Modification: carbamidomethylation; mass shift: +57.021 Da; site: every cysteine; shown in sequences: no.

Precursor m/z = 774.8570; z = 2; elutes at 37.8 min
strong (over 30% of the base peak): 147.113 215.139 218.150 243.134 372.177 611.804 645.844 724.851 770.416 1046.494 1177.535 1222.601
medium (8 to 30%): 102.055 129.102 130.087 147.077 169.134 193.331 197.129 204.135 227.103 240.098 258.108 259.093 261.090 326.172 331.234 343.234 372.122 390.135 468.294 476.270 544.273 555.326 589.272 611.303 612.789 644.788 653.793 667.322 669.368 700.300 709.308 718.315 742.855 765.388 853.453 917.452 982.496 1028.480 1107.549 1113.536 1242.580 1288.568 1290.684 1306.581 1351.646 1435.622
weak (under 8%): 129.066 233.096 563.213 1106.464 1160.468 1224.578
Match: IEEMEM[+15.9949]TNSHLAK [very strong]
Molecular formula: C63H105N17O24S2; Theoretical neutral mass: 1547.6960 Da; Matched intensity: 64%; Organism: Homo sapiens; Neutral mass: 1547.699 Da
Assigned peaks: 102.055 [imm. E] | 129.102 [y1-H2O+] | 130.087 [y1-NH3+] | 147.113 [y1+] | 215.139 [a2+] | 218.150 [y2+] | 233.096 [int EM-CO] | 243.134 [b2+] | 259.093 [int EE] | 261.090 [int EM] | 331.234 [y3+] | 372.122 [int EEM-H2O] | 372.177 [b3+] | 390.135 [int EEM] | 468.294 [y4+] | 555.326 [y5+] | 589.272 [y10++] | 644.788 [y11-H2O++] | 653.793 [y11++] | 669.368 [y6+] | 709.308 [y12-H2O++] | 718.315 [y12++] | 742.855 [p-CH4SO++] | 770.416 [y7+] | 853.453 [y8-CH4SO+] | 917.452 [y8+] | 982.496 [y9-CH4SO+] | 1028.480 [y9-H2O+] | 1046.494 [y9+] | 1113.536 [y10-CH4SO+] | 1177.535 [y10+] | 1242.580 [y11-CH4SO+] | 1288.568 [y11-H2O+] | 1306.581 [y11+] | 1435.622 [y12+]

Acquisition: Sample source (organism): Homo sapiens. Experimental condition: material: saliva; clinical group: healthy; fraction: 4. Proteins were cut into peptides with trypsin. Fragmentation = HCD.